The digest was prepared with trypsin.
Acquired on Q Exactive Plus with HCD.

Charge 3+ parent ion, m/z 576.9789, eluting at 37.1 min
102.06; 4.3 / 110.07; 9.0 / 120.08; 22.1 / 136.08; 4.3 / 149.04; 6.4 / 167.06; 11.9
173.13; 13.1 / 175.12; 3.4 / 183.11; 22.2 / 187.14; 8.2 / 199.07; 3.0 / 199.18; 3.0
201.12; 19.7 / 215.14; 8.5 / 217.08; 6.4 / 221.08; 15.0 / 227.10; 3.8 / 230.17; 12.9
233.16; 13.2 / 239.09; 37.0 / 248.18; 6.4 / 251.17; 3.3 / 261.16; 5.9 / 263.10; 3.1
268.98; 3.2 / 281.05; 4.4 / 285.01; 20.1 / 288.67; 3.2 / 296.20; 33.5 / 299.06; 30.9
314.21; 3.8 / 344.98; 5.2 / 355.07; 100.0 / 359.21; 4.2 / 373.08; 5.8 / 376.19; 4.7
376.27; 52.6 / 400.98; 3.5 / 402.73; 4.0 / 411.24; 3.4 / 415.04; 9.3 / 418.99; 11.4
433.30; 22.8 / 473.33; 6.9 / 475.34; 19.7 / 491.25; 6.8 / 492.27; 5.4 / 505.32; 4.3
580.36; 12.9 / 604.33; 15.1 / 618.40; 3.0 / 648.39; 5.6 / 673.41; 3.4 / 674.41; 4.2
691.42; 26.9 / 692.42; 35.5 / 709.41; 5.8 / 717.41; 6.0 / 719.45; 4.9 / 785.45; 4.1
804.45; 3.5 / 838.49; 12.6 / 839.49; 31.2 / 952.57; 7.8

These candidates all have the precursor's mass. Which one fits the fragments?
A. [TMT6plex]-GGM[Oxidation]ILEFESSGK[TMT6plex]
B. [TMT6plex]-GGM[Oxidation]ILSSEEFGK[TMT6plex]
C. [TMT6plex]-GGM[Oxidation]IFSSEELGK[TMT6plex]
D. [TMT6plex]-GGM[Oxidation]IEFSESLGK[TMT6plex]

Answer: B

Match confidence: 0.99
Peak labels: 102.06 = E immonium; 120.08 = F immonium; 230.17 = whole tag; 376.27 = y1; 433.30 = y2; 491.25 = b3; 580.36 = y3; 604.33 = b4; 709.41 = y4; 717.41 = b5; 804.45 = b6